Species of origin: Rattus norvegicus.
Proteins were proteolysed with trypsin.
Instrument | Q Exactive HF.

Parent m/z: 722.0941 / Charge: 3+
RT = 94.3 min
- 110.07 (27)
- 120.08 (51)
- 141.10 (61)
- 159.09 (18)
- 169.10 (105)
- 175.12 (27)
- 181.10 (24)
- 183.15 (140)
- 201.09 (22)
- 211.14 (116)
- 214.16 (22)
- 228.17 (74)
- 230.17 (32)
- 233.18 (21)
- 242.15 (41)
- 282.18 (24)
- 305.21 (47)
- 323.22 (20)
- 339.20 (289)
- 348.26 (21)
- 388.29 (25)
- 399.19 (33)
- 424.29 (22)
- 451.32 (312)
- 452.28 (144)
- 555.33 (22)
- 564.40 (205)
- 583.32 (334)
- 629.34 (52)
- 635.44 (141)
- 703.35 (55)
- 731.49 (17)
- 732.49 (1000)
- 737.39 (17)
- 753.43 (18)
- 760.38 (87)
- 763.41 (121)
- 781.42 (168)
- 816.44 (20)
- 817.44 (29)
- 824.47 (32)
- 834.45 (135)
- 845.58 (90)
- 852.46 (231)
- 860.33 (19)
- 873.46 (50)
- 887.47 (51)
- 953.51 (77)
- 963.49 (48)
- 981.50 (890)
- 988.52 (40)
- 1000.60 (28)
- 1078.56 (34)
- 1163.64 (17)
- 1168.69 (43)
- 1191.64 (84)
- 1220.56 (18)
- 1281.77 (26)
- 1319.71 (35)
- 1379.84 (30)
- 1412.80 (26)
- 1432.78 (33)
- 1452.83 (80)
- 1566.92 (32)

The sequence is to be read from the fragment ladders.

A precursor at m/z 722.0941 with charge 3+ means a neutral mass of 2163.260 Da.

y ladder, read from the C-terminal end, beginning with water plus a proton (19.018):
y1 451.32: +432.30 = K(+304.21)
y2 564.40: +113.08 = L/I
y3 635.44: +71.04 = A
y4 732.49: +97.05 = P
y5 845.58: +113.09 = L/I
Beyond the last y ion, up to the whole peptide (MH+): 1318.69 = a gap of unknown composition

b series from the N-terminal end, starting value H+ (1.007):
b1 452.28: +451.27 = F with the terminal +304.21
b2 583.32: +131.04 = M
b4 781.42: +198.10 = maybe P + T; order not shown
b5 852.46: +71.04 = A
b6 981.50: +129.04 = E
b7 1078.56: +97.06 = P
b8 1191.64: +113.08 = L/I
b9 1319.71: +128.07 = Q
b10 1432.78: +113.07 = L/I

Partial sequence: [+304.2071]-FM(198.10 Da)AEPLQLPALK[+304.2071]. Each L may be isoleucine.

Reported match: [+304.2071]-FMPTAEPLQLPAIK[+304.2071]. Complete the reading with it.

- PT: calculated 198.100, observed 198.10
Whole peptide: calculated 2163.262 Da, measured 2163.260.

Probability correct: 99%
Annotated peaks: {"F immonium": 120.08, "PA-28 internal": 141.10, "PA internal": 169.10, "PL-28 internal": 183.15, "AE internal": 201.09, "PL internal": 211.14, "LQ-28 internal": 214.16, "LQ internal": 242.15, "LPA internal": 282.18, "intact tag": 305.21, "PLQ internal": 339.20, "PTAE internal": 399.19, "a1": 424.29, "y1": 451.32, "b1": 452.28, "a2": 555.33, "y2": 564.40, "b2": 583.32, "y3": 635.44, "y4": 732.49, "a4": 753.43, "b4-18": 763.41, "b4": 781.42, "a5": 824.47, "b5-18": 834.45, "y5": 845.58, "b5": 852.46, "a6": 953.51, "b6-18": 963.49, "b6": 981.50, "b7": 1078.56, "a8": 1163.64, "b8": 1191.64, "b9": 1319.71, "b10": 1432.78}